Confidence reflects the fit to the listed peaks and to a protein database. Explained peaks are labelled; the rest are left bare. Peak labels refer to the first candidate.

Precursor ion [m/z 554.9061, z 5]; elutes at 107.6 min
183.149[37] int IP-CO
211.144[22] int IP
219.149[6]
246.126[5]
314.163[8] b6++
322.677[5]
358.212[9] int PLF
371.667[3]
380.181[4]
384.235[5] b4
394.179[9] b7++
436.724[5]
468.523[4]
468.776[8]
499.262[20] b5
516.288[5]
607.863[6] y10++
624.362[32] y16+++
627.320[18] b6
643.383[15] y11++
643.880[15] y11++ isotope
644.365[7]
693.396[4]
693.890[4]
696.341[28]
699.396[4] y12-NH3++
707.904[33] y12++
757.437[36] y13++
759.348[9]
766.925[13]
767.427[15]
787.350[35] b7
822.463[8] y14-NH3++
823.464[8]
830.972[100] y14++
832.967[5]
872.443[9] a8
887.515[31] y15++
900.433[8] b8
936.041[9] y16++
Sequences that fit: {"GRGIDQC(+57.02)IPLFVEAALERLTREVK": "90%"}
Formula: C121H204N36O36S | Error: -0.7 ppm | Matched intensity: 77% | Cleavages seen: 11 of 23 | From protein: Importin-7 (IPO7, O95373) | Protein positions: 751-774 | Precursor neutral mass: 2769.494 Da | Residues whose order the peaks leave open: G1-I4, A15-K24

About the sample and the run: The origin of the sample is Homo sapiens. The sample: strain: NB4; material: cells; medium: RPMI-1640; method: label-free nanoLC-MS/MS, Q Exactive, Top10 HCD. For digestion, trypsin was used. Fragmentation mode: HCD.